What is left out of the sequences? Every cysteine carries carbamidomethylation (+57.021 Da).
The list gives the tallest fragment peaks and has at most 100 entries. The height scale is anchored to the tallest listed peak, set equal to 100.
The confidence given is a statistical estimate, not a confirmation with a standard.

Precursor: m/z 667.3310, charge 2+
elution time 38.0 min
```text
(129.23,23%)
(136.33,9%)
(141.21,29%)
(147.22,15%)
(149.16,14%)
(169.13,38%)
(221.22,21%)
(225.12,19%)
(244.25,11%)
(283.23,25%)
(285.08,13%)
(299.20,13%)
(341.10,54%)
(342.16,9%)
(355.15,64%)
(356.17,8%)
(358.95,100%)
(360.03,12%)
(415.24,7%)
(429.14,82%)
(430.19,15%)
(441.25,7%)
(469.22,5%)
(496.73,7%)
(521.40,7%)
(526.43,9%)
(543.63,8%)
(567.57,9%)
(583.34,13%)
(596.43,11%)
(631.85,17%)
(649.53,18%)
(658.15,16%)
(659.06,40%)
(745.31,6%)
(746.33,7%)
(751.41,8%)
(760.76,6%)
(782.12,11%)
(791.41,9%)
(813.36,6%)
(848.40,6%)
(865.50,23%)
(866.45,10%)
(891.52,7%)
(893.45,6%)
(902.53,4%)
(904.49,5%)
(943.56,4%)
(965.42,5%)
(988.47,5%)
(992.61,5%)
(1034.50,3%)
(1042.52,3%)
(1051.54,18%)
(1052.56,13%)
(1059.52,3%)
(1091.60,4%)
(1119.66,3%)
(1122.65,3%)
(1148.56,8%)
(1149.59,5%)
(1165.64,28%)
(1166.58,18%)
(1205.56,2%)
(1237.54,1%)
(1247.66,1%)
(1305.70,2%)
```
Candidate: (+26.02)-AANWNDDFVKK
Confidence: 0.65
Not ruled out: none in contention
Neutral mass: 1332.647 Da
What each peak is:
b2 169.13
a2 141.21
y9 1165.64
b3 283.23
y7 865.50
y1-18 129.23
y8 1051.54
y9+i 1166.58
y1 147.22
y8+i 1052.56
b5 583.34
y7+i 866.45
y8^2 526.43
y6 751.41
y9-17 1148.56
y4 521.40
a4 441.25
b7 813.36
y7-17 848.40
b4 469.22
y9-17+i 1149.59
b8-17 943.56
y8-17 1034.50
b9 1059.52
b9-17 1042.52

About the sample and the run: In terms of species, the sample is from Arabidopsis thaliana. Digestion of the proteins employed trypsin. These spectra were measured on Orbitrap Fusion. Expect fragment mass errors of up to 0.5 m/z.